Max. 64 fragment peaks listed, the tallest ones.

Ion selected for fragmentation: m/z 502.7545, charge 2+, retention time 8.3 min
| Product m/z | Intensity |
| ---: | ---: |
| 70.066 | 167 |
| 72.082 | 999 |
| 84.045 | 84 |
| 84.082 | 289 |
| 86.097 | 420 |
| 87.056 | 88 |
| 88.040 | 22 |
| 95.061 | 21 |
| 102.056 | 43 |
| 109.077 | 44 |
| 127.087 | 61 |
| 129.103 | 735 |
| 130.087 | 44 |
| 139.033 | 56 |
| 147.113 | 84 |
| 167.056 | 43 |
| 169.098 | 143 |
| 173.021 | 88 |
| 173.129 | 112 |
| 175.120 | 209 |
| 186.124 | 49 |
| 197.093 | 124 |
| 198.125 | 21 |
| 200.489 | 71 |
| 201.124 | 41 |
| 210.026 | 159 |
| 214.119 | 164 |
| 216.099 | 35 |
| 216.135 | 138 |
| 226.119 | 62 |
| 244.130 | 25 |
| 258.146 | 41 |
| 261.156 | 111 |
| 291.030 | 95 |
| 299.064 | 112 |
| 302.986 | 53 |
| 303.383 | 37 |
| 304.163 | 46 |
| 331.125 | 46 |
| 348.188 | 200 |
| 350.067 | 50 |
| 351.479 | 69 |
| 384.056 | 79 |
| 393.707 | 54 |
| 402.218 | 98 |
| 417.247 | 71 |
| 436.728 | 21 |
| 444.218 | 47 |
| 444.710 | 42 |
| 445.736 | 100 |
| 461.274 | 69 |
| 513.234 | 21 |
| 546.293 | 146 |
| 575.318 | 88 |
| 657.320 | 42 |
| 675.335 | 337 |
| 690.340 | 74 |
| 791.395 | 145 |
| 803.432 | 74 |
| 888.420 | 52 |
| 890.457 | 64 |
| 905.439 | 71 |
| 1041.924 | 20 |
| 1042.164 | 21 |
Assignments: 147.113 y(1), 261.156 y(2), 348.188 y(3), 461.274 y(4), 575.318 y(5), 690.340 y(6), 791.395 y(7), 905.439 y(8), 214.119 b(2), 657.320 b(6), 129.103 y(1)-H2O, 130.087 y(1)-NH3, 244.130 y(2)-NH3, 444.218 y(8)-H2O²⁺, 444.710 y(8)-NH3²⁺, 197.093 b(2)-NH3, 186.124 a(2), 331.125 int NTD, 72.082 immonium V, 84.082 immonium K-NH3, 86.097 immonium L/I, 87.056 immonium N, 88.040 immonium D
Hits:
#1 VNTDNLSNK (prob. 99%)
PTMs: none | Calculated monoisotopic mass: 1003.4934 Da | Precursor error: +1.0 ppm | Bond coverage: 8 of 8 | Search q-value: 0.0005 | Stretches of unproven order: none

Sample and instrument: Proteins were cut into peptides with trypsin. The spectra come from Q Exactive HF, and fragmentation was by HCD.